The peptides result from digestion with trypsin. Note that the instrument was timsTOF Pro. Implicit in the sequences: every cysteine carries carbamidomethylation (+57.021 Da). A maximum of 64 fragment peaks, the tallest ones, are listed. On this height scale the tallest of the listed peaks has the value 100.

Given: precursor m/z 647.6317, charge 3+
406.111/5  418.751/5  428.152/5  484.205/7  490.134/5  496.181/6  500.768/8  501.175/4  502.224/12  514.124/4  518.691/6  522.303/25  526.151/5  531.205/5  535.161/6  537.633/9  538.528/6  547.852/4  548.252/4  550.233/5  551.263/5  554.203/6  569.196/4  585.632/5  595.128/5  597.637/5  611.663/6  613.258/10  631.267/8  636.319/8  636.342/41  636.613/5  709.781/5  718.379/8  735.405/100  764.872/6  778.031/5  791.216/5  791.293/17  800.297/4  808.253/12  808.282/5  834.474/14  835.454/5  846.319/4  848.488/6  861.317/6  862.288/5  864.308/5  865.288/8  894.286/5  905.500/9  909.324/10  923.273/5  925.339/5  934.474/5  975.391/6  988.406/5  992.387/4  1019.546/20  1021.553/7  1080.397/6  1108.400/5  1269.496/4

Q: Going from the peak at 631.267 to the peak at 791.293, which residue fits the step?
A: Taking the difference yields 160.026, in agreement with cysteine (C) with carbamidomethylation, residue mass 160.031.

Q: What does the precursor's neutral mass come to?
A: 1939.873 Da, which is the difference m/z − 1.00728 multiplied by 3.

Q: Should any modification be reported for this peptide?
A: No reportable modification.

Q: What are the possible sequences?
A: WLSDECMNAVVNFLSR, 99%

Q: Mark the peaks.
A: 484.205: b4-H2O+, 502.224: b4+, 522.303: y4+, 535.161: internal-ECMN, 613.258: b5-H2O+, 631.267: b5+, 636.342: y5+, 718.379: y6-NH3+, 735.405: y6+, 791.293: b6+, 834.474: y7+, 905.500: y8+, 1019.546: y9+

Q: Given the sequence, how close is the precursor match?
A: Compared with the calculated m/z (647.6380), the error amounts to -9.7 ppm.

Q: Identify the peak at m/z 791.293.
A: That peak, m/z 791.293, is b6+: the first 6 residues (WLSDEC), charge 1+.

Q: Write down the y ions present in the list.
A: y4, y5, y6, y7, y8 and y9.

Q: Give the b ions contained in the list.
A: b4, b5 and b6.